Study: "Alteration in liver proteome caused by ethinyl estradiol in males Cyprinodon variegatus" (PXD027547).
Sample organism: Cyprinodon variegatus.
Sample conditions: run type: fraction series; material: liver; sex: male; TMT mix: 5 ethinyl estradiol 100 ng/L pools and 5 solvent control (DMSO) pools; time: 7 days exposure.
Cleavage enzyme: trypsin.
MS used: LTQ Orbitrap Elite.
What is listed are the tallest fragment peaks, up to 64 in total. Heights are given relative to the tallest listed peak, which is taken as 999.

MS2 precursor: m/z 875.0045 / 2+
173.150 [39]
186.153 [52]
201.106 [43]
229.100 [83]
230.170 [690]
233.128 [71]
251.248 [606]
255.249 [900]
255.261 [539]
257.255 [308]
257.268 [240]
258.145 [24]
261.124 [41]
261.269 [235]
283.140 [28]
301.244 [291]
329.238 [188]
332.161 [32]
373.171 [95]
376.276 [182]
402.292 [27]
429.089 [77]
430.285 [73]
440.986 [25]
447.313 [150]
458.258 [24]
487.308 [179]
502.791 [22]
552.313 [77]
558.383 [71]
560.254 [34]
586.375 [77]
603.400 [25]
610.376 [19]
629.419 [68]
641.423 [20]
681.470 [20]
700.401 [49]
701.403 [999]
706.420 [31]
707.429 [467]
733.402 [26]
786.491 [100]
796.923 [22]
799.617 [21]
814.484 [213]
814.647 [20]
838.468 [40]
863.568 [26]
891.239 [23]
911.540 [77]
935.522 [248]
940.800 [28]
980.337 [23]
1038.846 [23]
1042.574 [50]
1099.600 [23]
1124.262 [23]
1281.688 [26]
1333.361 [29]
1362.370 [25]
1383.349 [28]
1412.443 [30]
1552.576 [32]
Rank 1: [TMT6plex]-VTGVDIPMPYAK[TMT6plex] (confidence 99%)
Formula: C75[13C]8H135N15[15N]2O21S
Monoisotopic mass: 1747.9948 Da
Precursor error: -0.2 ppm
Peaks accounted for: 701.403: b5; 230.170: tag ion; 707.429: y4; 301.244: a1; 935.522: y6; 814.484: b6; 329.238: b1; 376.276: y1; 487.308: b3; 447.313: y2; 786.491: a6; 373.171: internal TGVD; 911.540: b7; 586.375: b4; 430.285: b2; 558.383: a4; 1042.574: b8; 838.468: y5; 560.254: internal PMPYA; 332.161: internal PYA; 402.292: a2; 258.145: internal TGV; 610.376: y3